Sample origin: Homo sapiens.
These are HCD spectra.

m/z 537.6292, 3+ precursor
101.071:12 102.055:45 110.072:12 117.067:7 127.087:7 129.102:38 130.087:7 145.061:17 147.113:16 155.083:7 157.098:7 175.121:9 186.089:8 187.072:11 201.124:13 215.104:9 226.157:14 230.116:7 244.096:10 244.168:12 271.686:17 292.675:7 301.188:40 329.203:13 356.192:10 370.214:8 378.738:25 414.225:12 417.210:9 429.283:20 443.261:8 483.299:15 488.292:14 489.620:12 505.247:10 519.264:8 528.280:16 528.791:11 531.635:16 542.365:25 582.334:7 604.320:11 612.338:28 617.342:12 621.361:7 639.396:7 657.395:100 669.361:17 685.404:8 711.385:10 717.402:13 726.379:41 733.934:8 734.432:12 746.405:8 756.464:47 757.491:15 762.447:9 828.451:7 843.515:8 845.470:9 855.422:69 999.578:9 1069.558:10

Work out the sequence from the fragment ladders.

The precursor is at m/z 537.6292, its charge is 3+, and its neutral mass is 1609.866 Da.

In the y series, reading runs from the C-terminus and begins at water plus a proton (19.018):
y1 147.113: +128.095 = K
y2 244.168: +97.055 = P
y3 301.188: +57.020 = G
y4 429.283: +128.095 = K
y5 542.365: +113.082 = L/I
y6 657.395: +115.030 = D
y7 756.464: +99.069 = V
Whole peptide (MH+) minus the last y ion: 854.41 = a gap (residues unknown)

b series, N-terminal end first, starting from the mass of a proton (1.007):
b2 145.061: +144.054 = tentatively G + S, order unknown
b4 370.214: +225.153 = tentatively K + P, order unknown
b5 483.299: +113.085 = L/I
b6 612.338: +129.039 = E
b7 669.361: +57.023 = G
b8 726.379: +57.018 = G
b9 855.422: +129.043 = E

Putting the steps together: [144.054][225.153]LEGGEVDLKGPK. This is not a full sequence. L stands for leucine or isoleucine, which have the same mass.

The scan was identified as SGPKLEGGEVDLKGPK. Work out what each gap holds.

The gap of 144.054 is SG, calculated 144.053.
The gap of 225.153 is PK, calculated 225.148.
Calculated mass 1609.868 Da; observed 1609.866 Da.

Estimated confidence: 99%
Annotation: 102.055: Imm-E | 117.067: a2+ | 127.087: internal GP-CO | 129.102: y1-H2O+ | 130.087: y1-NH3+ | 145.061: b2+ | 147.113: y1+ | 155.083: internal GP | 187.072: internal EG | 215.104: internal VD | 226.157: y2-H2O+ | 244.096: internal EGG | 244.168: y2+ | 271.686: y5++ | 301.188: y3+ | 329.203: y6++ | 370.214: b4+ | 378.738: y7++ | 429.283: y4+ | 443.261: y8++ | 483.299: b5+ | 531.635: p-H2O+++ | 542.365: y5+ | 612.338: b6+ | 657.395: y6+ | 669.361: b7+ | 726.379: b8+ | 756.464: y7+ | 855.422: b9+